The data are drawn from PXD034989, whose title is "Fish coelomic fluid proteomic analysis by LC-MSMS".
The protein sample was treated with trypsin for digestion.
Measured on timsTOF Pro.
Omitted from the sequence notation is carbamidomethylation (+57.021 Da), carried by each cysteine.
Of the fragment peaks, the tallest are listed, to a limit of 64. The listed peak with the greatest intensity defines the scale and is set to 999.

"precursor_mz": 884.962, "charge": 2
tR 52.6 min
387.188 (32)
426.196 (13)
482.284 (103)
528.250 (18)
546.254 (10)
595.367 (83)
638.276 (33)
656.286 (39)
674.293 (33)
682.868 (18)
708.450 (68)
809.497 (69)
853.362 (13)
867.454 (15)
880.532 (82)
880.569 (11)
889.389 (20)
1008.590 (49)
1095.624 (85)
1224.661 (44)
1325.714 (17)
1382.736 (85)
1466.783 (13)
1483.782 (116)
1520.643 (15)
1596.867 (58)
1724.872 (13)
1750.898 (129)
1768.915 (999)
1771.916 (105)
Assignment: GDLTGTESQATLLGHIR
How sure: almost certain
PTMs: none; Molecular formula: C74H125N23O27; Backbone bonds with an ion: 12 of 16; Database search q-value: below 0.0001; Order not shown by the fragments: G1-D2, G14-R17
Explained peaks: 387.188: b(4), 426.196: b(5)-H2O, 482.284: y(4), 595.367: y(5), 656.286: b(7)-H2O, 674.293: b(7), 682.868: y(13)-H2O^2+, 708.450: y(6), 809.497: y(7), 880.532: y(8), 889.389: b(9), 1008.590: y(9), 1095.624: y(10), 1224.661: y(11), 1325.714: y(12), 1382.736: y(13), 1483.782: y(14), 1596.867: y(15), 1768.915: precursor